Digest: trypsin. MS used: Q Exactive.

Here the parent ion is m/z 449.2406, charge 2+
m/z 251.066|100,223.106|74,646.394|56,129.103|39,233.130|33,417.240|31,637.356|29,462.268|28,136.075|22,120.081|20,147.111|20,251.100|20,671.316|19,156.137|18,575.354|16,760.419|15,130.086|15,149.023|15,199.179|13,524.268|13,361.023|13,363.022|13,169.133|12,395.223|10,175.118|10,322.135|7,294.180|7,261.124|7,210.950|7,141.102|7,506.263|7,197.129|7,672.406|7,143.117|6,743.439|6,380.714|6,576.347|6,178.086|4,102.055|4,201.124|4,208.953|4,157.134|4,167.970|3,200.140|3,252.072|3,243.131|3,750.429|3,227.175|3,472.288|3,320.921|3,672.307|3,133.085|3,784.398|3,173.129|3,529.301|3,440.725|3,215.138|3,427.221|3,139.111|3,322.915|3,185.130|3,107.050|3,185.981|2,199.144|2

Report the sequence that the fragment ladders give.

A neutral mass of 896.467 Da follows from the precursor at m/z 449.2406 with charge 2+.

y ladder, read from the C-terminal end, beginning with water plus a proton (19.018):
y1 147.111: +128.093 = K
y2 294.180: +147.069 = F
y3 395.223: +101.043 = T
y4 524.268: +129.045 = E
y5 637.356: +113.088 = L/I
y6 750.429: +113.073 = L/I
The gap from the last y ion to the whole peptide (MH+) is 147.04, which corresponds to M(+15.99)

Peptide match M(+15.99)IIETFK; calc. mass 896.468 Da. Caveat: nothing in these steps tells L from I.

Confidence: 99%
Peak identities: y(1) (147.111); y(2) (294.180); y(3) (395.223); y(4) (524.268); y(5) (637.356); y(6) (750.429); b(2) (261.124); y(1)-H2O (129.103); y(1)-NH3 (130.086); y(4)-H2O (506.263); b(2)-CH4SO (197.129); a(2) (233.130); prec-CH4SO^2+ (417.240); prec-NH3^2+ (440.725); imm. E (102.055); imm. F (120.081)